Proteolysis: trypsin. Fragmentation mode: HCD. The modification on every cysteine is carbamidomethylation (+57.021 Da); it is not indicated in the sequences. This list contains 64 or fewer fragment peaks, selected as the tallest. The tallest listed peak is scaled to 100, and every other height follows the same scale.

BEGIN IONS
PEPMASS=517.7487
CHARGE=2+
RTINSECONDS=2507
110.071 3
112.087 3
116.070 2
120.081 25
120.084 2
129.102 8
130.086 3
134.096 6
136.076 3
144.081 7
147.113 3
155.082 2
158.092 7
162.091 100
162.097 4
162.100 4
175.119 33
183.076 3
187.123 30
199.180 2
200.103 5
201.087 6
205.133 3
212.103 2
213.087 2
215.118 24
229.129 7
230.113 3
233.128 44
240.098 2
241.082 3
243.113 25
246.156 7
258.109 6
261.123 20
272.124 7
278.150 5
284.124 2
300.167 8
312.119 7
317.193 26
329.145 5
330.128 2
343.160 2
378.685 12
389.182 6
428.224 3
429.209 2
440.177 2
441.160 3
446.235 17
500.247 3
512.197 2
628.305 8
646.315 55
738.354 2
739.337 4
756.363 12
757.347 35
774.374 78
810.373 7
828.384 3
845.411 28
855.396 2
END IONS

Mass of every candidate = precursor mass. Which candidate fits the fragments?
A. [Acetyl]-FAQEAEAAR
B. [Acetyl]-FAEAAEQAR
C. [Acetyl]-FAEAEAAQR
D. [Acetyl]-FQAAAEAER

Answer: A, [Acetyl]-FAQEAEAAR.

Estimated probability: 0.99
Marked peaks: 162.091 a(1), 774.374 y(7), 646.315 y(6), 233.128 a(2), 757.347 y(7)-NH3, 175.119 y(1), 845.411 y(8), 317.193 y(3), 120.081 imm. F, 243.113 b(2)-H2O, 261.123 b(2), 446.235 y(4), 756.363 y(7)-H2O, 378.685 y(7)-H2O^2+, 300.167 y(3)-NH3, 628.305 y(6)-H2O, 158.092 y(1)-NH3, 229.129 y(2)-NH3, 246.156 y(2), 312.119 internal EAE-H2O, 272.124 internal AEA, 201.087 internal EA, 258.109 internal QE, 389.182 b(3), 200.103 internal AQ, 329.145 internal AQE, 828.384 y(8)-NH3, 183.076 internal EA-H2O, 500.247 y(5)-NH3, 428.224 y(4)-H2O, 230.113 internal QE-CO, 112.087 imm. R-NH3, 240.098 internal QE-H2O, 330.128 internal EAE, 429.209 y(4)-NH3, 343.160 internal AEAA